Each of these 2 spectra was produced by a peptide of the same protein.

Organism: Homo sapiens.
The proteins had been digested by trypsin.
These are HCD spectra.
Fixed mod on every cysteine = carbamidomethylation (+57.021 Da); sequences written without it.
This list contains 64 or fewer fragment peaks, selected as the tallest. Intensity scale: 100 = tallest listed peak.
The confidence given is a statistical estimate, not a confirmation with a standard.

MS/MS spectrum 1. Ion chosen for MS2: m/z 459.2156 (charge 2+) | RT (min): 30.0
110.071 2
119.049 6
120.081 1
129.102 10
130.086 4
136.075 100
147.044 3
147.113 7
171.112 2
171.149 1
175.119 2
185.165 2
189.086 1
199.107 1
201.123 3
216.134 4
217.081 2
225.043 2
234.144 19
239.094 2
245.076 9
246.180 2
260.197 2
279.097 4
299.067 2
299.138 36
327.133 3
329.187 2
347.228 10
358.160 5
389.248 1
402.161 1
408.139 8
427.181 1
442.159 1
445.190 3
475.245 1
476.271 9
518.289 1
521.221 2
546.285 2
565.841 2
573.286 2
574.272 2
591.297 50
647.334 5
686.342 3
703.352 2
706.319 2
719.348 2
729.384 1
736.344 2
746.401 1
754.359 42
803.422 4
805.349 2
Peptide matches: {"YYN(deam)ELSK": "high, 99%"}
Labelled peaks: imm Y 136.08, y5 591.30, y6 754.36, a2 299.14, y2 234.14, y3 347.23, y1-H2O 129.10, int. N(deam)E 245.08, y4 476.27, int. YN(deam)E 408.14, y1 147.11, int. N(deam)EL 358.16, int. YN(deam) 279.10, y2-H2O 216.13, y1-NH3 130.09, int. LS 201.12, int. N(deam)ELS 445.19, b2 327.13, int. N(deam)E-CO 217.08, int. YN(deam)EL 521.22, y6-H2O 736.34, y5-H2O 573.29, y5-NH3 574.27, b3 442.16

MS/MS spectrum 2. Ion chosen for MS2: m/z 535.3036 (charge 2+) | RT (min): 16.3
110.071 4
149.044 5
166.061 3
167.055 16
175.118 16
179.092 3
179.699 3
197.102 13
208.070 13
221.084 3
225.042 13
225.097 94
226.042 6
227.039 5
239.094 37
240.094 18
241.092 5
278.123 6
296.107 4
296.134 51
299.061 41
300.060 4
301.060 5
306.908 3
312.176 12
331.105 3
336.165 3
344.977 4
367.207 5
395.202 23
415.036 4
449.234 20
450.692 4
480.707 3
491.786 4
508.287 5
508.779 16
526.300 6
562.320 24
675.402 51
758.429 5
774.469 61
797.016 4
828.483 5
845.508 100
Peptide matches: {"SHAVLIHHR": "high, 99%"}
Labelled peaks: y7 845.51, b2 225.10, y6 774.47, y5 675.40, b3 296.13, y4 562.32, b4 395.20, y3 449.23, y1 175.12, a2 197.10, y2 312.18, p-H2O++ 526.30, b3-H2O 278.12, b5 508.29, a4 367.21, y7-NH3 828.48, b7 758.43, y8++ 491.79, imm H 110.07

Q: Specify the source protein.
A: 4-galactosyl-N-acetylglucosaminide 3-alpha-L-fucosyltransferase 9 (FUT9, Q9Y231).

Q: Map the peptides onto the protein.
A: SHAVLIHHR (103-111), YYNELSK (205-211).

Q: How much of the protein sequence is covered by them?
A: Coverage = 16/359 residues = 4%.